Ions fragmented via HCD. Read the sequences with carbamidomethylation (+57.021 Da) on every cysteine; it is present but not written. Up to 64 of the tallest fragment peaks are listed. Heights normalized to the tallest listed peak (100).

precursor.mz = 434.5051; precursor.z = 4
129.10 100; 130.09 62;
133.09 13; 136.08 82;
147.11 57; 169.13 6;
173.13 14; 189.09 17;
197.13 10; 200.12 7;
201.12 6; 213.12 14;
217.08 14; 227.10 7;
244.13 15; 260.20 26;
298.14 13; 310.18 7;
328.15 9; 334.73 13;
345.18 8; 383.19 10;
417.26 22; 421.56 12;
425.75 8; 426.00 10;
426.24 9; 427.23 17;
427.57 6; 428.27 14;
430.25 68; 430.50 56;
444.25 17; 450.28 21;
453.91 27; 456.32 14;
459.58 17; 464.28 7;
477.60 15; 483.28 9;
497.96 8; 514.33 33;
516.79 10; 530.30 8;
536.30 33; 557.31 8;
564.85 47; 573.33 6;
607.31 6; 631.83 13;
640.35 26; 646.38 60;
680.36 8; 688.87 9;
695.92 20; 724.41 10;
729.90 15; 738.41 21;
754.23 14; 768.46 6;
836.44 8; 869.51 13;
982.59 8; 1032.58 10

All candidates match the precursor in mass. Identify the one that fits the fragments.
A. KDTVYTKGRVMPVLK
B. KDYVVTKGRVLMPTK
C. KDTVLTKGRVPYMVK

A, that is, KDTVYTKGRVMPVLK. A count of matched b and y ions gives 21 for A, 5 for B and 10 for C.

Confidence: 99%
Peak identities:
  147.11 y1
  260.20 y2
  456.32 y4
  450.28 y8++
  514.33 y9++
  564.85 y10++
  646.38 y11++
  695.92 y12++
  464.28 y12+++
  497.96 y13+++
  536.30 y14+++
  244.13 b2
  345.18 b3
  444.25 b4
  607.31 b5
  836.44 b7
  640.35 b11++
  688.87 b12++
  459.58 b12+++
  738.41 b13++
  530.30 b14+++
  129.10 y1-H2O
  130.09 y1-NH3
  227.10 b2-NH3
  328.15 b3-NH3
  426.24 b4-H2O
  631.83 b11-NH3++
  680.36 b12-NH3++
  729.90 b13-NH3++
  430.25 p-NH3++++
  169.13 internal PV-CO
  173.13 internal TV-CO
  189.09 internal DT-CO
  197.13 internal PV
  201.12 internal TV
  217.08 internal DT
  136.08 immonium Y
  430.50 p-NH3++++ isotope